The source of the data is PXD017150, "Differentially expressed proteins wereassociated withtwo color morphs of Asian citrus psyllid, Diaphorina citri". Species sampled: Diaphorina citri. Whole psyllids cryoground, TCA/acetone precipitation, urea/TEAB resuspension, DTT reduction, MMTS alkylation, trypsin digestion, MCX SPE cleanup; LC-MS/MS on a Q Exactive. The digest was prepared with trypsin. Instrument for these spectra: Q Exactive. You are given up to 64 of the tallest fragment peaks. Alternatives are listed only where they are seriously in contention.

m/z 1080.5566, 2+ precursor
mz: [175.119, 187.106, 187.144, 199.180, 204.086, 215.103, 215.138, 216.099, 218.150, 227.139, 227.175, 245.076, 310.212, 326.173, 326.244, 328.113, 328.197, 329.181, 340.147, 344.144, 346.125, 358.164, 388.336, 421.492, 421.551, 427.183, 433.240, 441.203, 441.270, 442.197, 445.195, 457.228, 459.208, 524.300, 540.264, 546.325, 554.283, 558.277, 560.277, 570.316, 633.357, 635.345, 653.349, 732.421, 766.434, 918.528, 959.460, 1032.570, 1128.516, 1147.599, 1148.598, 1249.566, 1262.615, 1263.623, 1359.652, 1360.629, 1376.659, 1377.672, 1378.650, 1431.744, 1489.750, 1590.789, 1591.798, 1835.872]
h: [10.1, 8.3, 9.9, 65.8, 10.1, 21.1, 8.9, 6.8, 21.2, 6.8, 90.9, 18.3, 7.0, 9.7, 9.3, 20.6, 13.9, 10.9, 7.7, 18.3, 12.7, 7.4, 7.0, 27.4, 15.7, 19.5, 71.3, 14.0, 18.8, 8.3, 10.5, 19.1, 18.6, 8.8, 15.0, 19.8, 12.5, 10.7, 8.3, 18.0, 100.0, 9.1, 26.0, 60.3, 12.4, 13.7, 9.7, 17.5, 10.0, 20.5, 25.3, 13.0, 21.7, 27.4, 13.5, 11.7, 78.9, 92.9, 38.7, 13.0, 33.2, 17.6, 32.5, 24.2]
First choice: LIVDETINDDNSVVSLSQAK, firm
Formula: C91H154N24O36; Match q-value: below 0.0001; From protein: Transitional endoplasmic reticulum ATPase-like (LOC113465407, A0A3Q0IHN5); Residues: 20-39; Species: Diaphorina citri; Measured neutral mass: 2159.099 Da
Marked peaks:
internal-SV: 187.11
internal-TI-CO: 187.14
a2: 199.18
internal-VD: 215.10
internal-TI: 215.14
internal-SQ: 216.10
y2: 218.15
b2: 227.18
internal-DE: 245.08
b3: 326.24
internal-DET-H2O: 328.11
y3-H2O: 328.20
y3-NH3: 329.18
internal-VDE: 344.14
internal-DET: 346.13
y4: 433.24
b4: 441.27
internal-VDET: 445.20
internal-IVDE: 457.23
internal-DETI: 459.21
y5: 546.33
b5: 570.32
y6: 633.36
b6-H2O: 653.35
y7: 732.42
b7-H2O: 766.43
y9: 918.53
y10: 1032.57
y11: 1147.60
y11 M+1: 1148.60
y12: 1262.62
y12 M+1: 1263.62
y13-NH3: 1359.65
y13: 1376.66
y13 M+1: 1377.67
y14: 1489.75
y15: 1590.79
y15 M+1: 1591.80